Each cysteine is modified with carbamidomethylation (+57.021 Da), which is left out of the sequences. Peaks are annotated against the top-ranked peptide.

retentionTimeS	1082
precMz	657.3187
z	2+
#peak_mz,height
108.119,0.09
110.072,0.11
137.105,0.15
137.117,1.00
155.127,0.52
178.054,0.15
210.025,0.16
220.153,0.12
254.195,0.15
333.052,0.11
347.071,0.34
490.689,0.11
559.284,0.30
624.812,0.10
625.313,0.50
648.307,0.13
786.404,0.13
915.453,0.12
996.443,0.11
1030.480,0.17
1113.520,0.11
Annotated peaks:
y1 155.127
y2 254.195
y8 786.404
y9 915.453
y10 1030.480
y1-H2O 137.117
y11-CH4SO 1113.520
b2-CH4SO 220.153
b10-CH4SO 996.443
p-CH4SO^2+ 625.313
p-H2O^2+ 648.307
Hits:
#1 K[+8.0142]M[+15.9949]DETDASSAVK[+8.0142] - probable
Modified residues: a heavy SILAC label on K1, oxidation on M2 and a heavy SILAC label on K12
Formula: C39[13C]12H88N10[15N]4O23S
Mass error: +5.9 ppm
Matched intensity: 65%
Cleavages seen: 5 of 11
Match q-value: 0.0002
From protein: TAR DNA-binding protein 43 (TARDBP, Q13148)
Observed mass: 1312.623 Da
Order not shown by the fragments: K1-M2, T5-A10

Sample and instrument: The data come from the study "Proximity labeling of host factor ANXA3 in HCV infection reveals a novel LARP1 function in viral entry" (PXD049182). The study looks for host proteins near annexin A3 (ANXA3) in hepatitis C virus-infected hepatoma cells, using BioID2 proximity labeling with SILAC quantification. ANXA3-BioID2 or BioID2-only cells, HCV-infected or uninfected, were biotin-labeled. Recorded for this sample: organism: Homo sapiens; hepatitis C virus; strain: Huh7.5; material: cell lysate streptavidin pull-down; extract: biotinylated proteins, streptavidin enrichment, in-gel trypsin digest. The proteins had been digested by trypsin. Mass spectrometer: Q Exactive. Fragmentation method: HCD.